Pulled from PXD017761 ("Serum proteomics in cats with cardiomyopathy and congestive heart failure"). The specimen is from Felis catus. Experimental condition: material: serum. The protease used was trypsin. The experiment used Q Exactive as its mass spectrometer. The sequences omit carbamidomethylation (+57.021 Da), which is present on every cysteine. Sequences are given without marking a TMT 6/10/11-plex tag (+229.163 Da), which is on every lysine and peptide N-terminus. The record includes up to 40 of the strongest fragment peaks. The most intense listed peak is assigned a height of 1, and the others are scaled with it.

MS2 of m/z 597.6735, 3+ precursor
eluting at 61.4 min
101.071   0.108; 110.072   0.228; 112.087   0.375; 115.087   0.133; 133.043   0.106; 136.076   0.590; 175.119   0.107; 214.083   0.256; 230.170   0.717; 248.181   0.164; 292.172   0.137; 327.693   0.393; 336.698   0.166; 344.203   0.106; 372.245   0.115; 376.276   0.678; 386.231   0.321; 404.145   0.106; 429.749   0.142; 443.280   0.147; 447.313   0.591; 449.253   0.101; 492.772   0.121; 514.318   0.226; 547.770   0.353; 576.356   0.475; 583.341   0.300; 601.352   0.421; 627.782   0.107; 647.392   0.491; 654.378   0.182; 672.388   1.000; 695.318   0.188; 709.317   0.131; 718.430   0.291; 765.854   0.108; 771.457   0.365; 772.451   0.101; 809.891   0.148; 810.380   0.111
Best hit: AAAASAVSGSAAAEAK
Chance of being right: 0.99
Molecular formula: C70[13C]8H133N19[15N]2O26; Mass error: +2.6 ppm; Matched intensity: 59%; Specificity: one end was not made by the enzyme
Fragment assignments: {"y1+": 376.276, "y2+": 447.313, "y3+": 576.356, "y4+": 647.392, "y5+": 718.430, "b2+": 372.245, "b3+": 443.280, "b4+": 514.318, "b5+": 601.352, "b6+": 672.388, "b7+": 771.457, "y6-H2O++": 386.231, "y7-H2O++": 429.749, "b5-H2O+": 583.341, "b6-H2O+": 654.378, "cleaved tag": 230.170}